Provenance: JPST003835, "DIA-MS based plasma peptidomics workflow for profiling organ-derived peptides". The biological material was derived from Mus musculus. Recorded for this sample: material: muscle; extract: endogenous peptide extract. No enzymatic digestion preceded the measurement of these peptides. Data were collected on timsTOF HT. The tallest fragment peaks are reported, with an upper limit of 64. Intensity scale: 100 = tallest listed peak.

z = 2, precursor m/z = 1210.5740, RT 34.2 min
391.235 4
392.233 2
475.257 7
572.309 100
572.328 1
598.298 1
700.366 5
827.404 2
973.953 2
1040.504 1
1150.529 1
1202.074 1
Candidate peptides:
1) QQPPFTQNVETTEGYQPPPVY, good
Molecular formula: C110H158N26O36; Calculated mass: 2419.1332 Da; Precursor error: +0.1 ppm; Explained intensity: 96%; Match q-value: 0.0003; From protein: Synaptogyrin-2 (Syngr2, O55101); Protein positions: 204-224
Fragment matches: 391.235 = int(PPPV), 475.257 = y4, 572.309 = y5, 598.298 = b5, 700.366 = y6, 827.404 = b7, 1040.504 = b9, 1150.529 = y10, 1202.074 = parent-NH3++